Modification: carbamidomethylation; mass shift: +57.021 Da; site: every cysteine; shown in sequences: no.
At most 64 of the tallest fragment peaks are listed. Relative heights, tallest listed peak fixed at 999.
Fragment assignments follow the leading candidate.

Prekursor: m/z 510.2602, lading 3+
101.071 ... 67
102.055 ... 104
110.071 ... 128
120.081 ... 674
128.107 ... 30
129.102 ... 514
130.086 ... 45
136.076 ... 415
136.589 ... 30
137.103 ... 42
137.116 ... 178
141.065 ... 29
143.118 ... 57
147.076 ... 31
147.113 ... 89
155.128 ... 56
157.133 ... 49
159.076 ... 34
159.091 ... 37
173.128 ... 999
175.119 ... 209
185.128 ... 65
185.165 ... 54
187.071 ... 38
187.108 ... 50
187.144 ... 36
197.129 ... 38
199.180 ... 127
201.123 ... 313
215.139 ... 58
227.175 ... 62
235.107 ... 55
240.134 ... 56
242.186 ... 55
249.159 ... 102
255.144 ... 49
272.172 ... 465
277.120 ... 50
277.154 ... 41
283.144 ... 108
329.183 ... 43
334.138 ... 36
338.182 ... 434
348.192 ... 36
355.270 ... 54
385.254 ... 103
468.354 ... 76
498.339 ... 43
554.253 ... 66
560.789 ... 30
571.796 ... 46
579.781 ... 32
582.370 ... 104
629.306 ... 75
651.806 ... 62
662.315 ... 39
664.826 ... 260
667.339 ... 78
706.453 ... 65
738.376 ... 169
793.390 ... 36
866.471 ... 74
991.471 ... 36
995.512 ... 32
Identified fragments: 175.119 = y1; 338.182 = y2; 554.253 = y4; 667.339 = y5; 738.376 = y6; 866.471 = y7; 995.512 = y8; 571.796 = y9++; 629.306 = y10++; 664.826 = y11++; 201.123 = b2; 173.128 = a2; 157.133 = int(LA-CO); 159.076 = int(AD-CO); 185.128 = int(LA); 187.071 = int(AD); 187.144 = int(LT-CO); 197.129 = int(LT-H2O); 215.139 = int(LT); 277.120 = int(FE); 329.183 = int(EKA); 334.138 = int(ADF); 102.055 = imm E; 120.081 = imm F; 136.076 = imm Y
Suggested sequence: SLADFEKALTDYR
Match confidence: high
Modifications: none
Formula: C68H105N17O23
Calculated mass: 1527.7569 Da
Error: +1.2 ppm
Intensity explained: 57%
Protein: 26S proteasome non-ATPase regulatory subunit 11 (PSMD11, O00231)
Location: 298-310
Species: Homo sapiens
Measured neutral mass: 1527.759 Da

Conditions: The sample derives from Homo sapiens. Sample conditions: material: prostate tissue (FFPE radical prostatectomy); extract: whole cell protein extract, SAX fractionated; method: Super-SILAC spike-in reference, Q Exactive. The protease here was trypsin. The spectra were recorded with HCD fragmentation.